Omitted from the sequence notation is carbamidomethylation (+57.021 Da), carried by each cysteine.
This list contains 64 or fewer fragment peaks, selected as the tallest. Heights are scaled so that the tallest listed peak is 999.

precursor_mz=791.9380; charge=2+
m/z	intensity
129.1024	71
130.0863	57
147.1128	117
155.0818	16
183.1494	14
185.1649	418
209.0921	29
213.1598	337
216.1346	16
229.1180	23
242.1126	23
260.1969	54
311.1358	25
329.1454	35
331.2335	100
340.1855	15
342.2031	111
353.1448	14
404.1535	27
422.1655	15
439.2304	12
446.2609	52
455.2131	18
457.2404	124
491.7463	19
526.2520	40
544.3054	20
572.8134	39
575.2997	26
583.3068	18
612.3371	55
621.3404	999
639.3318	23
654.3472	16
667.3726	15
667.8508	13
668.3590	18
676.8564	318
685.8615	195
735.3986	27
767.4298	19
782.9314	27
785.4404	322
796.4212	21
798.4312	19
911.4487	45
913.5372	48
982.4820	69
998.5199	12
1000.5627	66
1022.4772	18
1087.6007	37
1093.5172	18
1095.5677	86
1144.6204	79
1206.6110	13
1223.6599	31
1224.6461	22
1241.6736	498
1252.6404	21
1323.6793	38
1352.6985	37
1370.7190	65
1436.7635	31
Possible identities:
- LVEPGSSKPIEDALK [possible]
- LVEPGSSKPIEDAIK [possible]
Measured neutral mass: 1581.861 Da
Peaks accounted for under the best match: y(1)-H2O (129.1024), y(1)-NH3 (130.0863), y(1) (147.1128), int. PG (155.0818), a(2) (185.1649), b(2) (213.1598), int. SK (216.1346), int. VE (229.1180), int. PGS (242.1126), y(2) (260.1969), int. PGSS (329.1454), y(3) (331.2335), int. PIE (340.1855), b(3) (342.2031), y(4) (446.2609), int. PIED (455.2131), int. PGSSK (457.2404), int. PIEDA (526.2520), y(10)^2 (544.3054), y(11)^2 (572.8134), y(5) (575.2997), b(6) (583.3068), y(12)-H2O^2 (612.3371), y(12)^2 (621.3404), int. PIEDAL (639.3318), y(13)-H2O^2 (676.8564), y(13)^2 (685.8615), y(14)^2 (735.3986), y(7)-H2O (767.4298), parent-H2O^2 (782.9314), y(7) (785.4404), b(8) (798.4312), y(8) (913.5372), y(9) (1000.5627), y(10) (1087.6007), y(11) (1144.6204), y(12)-H2O (1223.6599), y(12)-NH3 (1224.6461), y(12) (1241.6736), b(12) (1252.6404), b(13) (1323.6793), y(13)-H2O (1352.6985), y(13) (1370.7190), b(14) (1436.7635)

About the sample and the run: Experimental condition: organism: Helicobacter pylori. Digestion of the proteins employed trypsin.